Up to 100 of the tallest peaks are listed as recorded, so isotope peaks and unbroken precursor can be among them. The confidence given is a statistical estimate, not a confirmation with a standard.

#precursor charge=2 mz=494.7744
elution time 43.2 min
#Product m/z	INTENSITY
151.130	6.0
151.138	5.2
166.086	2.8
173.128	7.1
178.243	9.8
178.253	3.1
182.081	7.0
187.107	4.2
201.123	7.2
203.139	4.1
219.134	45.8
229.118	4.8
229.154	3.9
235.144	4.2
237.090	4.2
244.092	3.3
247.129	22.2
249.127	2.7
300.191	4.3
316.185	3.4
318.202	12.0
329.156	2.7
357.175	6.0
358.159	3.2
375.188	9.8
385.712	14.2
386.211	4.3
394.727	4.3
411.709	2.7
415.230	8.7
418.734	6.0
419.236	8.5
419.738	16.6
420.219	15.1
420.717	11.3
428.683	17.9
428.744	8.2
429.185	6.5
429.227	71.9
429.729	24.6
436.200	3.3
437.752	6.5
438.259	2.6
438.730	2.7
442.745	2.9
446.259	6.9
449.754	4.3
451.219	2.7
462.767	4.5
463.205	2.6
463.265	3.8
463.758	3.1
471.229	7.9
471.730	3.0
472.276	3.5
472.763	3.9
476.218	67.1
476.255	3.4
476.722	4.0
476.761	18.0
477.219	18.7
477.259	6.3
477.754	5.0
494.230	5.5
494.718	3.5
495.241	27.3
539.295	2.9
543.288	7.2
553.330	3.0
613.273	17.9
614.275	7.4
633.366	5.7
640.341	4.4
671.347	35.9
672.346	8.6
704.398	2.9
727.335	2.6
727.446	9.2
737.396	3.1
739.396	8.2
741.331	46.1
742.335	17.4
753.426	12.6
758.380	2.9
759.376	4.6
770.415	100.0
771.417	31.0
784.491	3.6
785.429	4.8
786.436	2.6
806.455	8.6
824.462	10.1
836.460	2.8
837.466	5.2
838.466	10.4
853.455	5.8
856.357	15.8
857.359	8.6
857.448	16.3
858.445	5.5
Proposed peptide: SRGELQVSL (99%)
Elemental formula: C41H73N13O15
Precursor mass error: -0.7 ppm
Share of listed intensity explained: 40%
Protein: Synaptotagmin-11 (SYT11, Q9BT88)
Taxon: Homo sapiens
Neutral mass: 987.534 Da
Order not shown by the fragments: S1-L5
Fragment ions: 219.134: y2, 318.202: y3, 446.259: y4, 543.288: b5, 671.347: b6, 770.415: b7, 385.712: b7^2, 857.448: b8, 429.227: b8^2, 201.123: y2-H2O, 300.191: y3-H2O, 442.745: y8-NH3^2, 420.219: b8-H2O^2, 386.211: b7^2+i, 420.717: b8-H2O^2+i, 429.729: b8^2+i, 672.346: b6+i, 771.417: b7+i, 858.445: b8+i

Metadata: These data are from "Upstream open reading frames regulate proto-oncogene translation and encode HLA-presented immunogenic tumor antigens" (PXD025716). The sample material stems from Homo sapiens. Sample details: material: CD34-enriched hematopoietic progenitor cells from mobilized blood; clinical group: benign (no hematological malignancy); extract: HLA class I peptides (W6/32 immunoaffinity); method: nano-LC-MS/MS, Orbitrap Fusion Lumos, CID, positive. Protease digestion: not performed. Precursor fragmentation: CID.